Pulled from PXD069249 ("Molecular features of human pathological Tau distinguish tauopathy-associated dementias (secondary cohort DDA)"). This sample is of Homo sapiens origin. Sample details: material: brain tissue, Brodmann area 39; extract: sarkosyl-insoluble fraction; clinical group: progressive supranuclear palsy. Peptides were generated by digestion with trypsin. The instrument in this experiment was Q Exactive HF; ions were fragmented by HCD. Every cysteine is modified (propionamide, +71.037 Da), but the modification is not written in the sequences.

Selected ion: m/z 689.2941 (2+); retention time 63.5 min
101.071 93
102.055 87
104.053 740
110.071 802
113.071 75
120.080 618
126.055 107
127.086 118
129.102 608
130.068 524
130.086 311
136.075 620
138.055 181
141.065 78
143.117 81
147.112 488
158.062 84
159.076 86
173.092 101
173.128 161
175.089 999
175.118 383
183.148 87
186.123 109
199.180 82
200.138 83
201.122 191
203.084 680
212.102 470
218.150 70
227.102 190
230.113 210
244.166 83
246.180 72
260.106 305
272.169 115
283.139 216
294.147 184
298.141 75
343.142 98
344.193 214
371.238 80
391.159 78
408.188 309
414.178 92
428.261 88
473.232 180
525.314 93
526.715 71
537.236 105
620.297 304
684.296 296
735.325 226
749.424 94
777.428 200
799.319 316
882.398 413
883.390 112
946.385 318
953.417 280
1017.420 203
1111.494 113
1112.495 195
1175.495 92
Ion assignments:
ion	m/z
y1 +K	147.11
y2 +M[Oxidation]	294.15
y3 +N	408.19
y4 +E	537.24
y5 +F	684.30
y6 +D	799.32
y7 +F	946.39
y8 +A	1017.42
y10 +GT	1175.50
b2 +MA	203.08
b3 +G	260.11
y1-H2O	129.10
y1-NH3	130.09
y3-CH4SO	344.19
y3-NH3	391.16
y4-CH4SO	473.23
y5-CH4SO	620.30
y6-CH4SO	735.33
y7-CH4SO	882.40
y10-CH4SO	1111.49
b4-H2O	343.14
b5-H2O	414.18
a2	175.09
int GT-H2O	141.07
int GT	159.08
int TA	173.09
int AGT-H2O	212.10
int AGT	230.11
imm E	102.06
imm M	104.05
imm F	120.08
Candidate: MAGTAFDFENM[Oxidation]K 99%
PTMs: oxidation on M11 | Chemical formula: C59H88N14O20S2 | Calculated monoisotopic mass: 1376.5741 Da | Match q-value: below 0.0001 | Protein match: Rab GDP dissociation inhibitor alpha (GDI1, P31150) | Location: 424-435 | Stretches of unproven order: M1-A2